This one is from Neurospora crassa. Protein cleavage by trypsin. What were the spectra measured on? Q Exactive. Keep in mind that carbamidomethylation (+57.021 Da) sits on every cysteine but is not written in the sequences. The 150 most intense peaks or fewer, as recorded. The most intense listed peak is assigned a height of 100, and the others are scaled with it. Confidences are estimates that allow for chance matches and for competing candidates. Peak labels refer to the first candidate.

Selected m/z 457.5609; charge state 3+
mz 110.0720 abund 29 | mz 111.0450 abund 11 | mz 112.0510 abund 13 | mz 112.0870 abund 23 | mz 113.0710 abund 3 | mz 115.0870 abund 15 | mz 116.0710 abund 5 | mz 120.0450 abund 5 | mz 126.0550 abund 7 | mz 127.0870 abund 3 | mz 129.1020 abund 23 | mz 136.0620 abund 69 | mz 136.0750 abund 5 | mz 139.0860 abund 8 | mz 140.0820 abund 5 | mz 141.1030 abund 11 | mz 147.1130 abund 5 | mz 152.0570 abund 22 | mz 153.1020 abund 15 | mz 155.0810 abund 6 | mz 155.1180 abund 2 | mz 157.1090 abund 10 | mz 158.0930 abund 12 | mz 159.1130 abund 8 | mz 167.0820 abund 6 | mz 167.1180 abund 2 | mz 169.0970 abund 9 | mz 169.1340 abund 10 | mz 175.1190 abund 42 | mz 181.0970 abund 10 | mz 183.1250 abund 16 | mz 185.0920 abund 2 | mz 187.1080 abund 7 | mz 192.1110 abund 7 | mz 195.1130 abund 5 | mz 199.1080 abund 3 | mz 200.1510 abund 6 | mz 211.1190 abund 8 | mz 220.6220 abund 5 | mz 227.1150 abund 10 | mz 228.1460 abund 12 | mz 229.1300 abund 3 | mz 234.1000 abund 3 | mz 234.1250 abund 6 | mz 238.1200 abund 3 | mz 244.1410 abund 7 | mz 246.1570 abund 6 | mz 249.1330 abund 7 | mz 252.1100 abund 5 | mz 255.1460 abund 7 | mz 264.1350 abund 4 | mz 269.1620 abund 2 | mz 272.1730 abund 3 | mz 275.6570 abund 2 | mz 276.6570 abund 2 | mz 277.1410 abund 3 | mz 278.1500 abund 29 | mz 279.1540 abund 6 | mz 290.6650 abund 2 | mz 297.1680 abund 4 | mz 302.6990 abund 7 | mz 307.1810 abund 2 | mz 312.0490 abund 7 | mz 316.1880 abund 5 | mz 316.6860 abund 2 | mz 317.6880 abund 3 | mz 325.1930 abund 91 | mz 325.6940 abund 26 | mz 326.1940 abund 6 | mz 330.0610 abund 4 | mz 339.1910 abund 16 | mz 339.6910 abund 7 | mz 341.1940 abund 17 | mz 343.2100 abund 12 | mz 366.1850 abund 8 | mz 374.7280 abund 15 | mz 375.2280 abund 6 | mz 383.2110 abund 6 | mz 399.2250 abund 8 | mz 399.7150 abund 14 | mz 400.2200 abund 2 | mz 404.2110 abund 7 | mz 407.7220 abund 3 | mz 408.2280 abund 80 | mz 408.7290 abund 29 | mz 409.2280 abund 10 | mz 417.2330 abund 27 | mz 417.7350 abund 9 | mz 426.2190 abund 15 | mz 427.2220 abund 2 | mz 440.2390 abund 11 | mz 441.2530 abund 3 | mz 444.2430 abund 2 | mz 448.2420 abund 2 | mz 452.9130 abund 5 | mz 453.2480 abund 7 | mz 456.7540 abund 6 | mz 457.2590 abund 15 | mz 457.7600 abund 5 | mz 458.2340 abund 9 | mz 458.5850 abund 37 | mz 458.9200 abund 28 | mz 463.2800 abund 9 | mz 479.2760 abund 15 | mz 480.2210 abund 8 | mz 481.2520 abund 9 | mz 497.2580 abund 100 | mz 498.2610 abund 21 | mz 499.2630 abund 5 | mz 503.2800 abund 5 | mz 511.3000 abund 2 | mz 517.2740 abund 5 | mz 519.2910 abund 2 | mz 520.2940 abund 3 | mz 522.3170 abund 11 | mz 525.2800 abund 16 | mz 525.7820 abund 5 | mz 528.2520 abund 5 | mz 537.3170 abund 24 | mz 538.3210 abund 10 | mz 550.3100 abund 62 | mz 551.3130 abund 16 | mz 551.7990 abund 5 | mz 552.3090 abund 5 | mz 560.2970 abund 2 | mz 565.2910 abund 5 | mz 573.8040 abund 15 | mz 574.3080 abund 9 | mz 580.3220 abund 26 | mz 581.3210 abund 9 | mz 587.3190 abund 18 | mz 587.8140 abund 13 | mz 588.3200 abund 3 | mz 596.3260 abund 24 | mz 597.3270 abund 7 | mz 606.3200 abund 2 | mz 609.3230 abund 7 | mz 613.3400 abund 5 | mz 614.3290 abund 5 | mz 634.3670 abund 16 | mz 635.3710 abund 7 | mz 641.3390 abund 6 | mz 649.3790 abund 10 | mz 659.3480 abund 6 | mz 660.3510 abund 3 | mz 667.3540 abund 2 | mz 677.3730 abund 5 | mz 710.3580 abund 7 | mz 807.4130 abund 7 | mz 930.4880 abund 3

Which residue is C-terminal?
Alanine, i.e. A.

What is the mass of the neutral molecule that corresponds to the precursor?
1369.661 Da, calculated as (m/z − 1.00728) × 3.

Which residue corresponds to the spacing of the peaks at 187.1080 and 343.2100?
The two peaks differ by 156.1020; this matches arginine (R), residue mass 156.1011.

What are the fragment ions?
[(110.07, "Imm-H"), (112.09, "Imm-R-NH3"), (159.11, "a_2"), (169.10, "b_2-H2O"), (187.11, "b_2"), (192.11, "y_3++"), (220.62, "y_4++"), (228.15, "y_2-H2O"), (229.13, "y_2-NH3"), (246.16, "y_2"), (249.13, "y_5++"), (252.11, "internal GGH"), (290.67, "b_6-H3PO4++"), (339.19, "b_7-H3PO4++"), (339.69, "b_7-H3PO4++ iso1"), (341.19, "internal SRP"), (343.21, "b_3"), (366.19, "y_3-NH3"), (383.21, "y_3"), (417.23, "b_9-H3PO4++"), (417.74, "b_9-H3PO4++ iso1"), (440.24, "y_4"), (497.26, "y_5"), (498.26, "y_5 iso1"), (499.26, "y_5 iso2"), (511.30, "b_5"), (580.32, "b_6-H3PO4"), (581.32, "b_6-H3PO4 iso1"), (587.32, "y_12-H3PO4++"), (596.33, "y_6"), (597.33, "y_6 iso1"), (677.37, "b_7-H3PO4"), (930.49, "y_10-H3PO4")]

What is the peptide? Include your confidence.
VSRPAS[Phospho]PVGGHRA
Conf.: 98%

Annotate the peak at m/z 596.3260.
The peak at m/z 596.3260 is assigned to y_6, which represents the last 6 residues (VGGHRA), charge 1+.

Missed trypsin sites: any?
After R12; 1 in total.

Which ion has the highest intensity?
The peak at m/z 497.2580 belongs to y_5, i.e. the last 5 residues (GGHRA), charge 1+.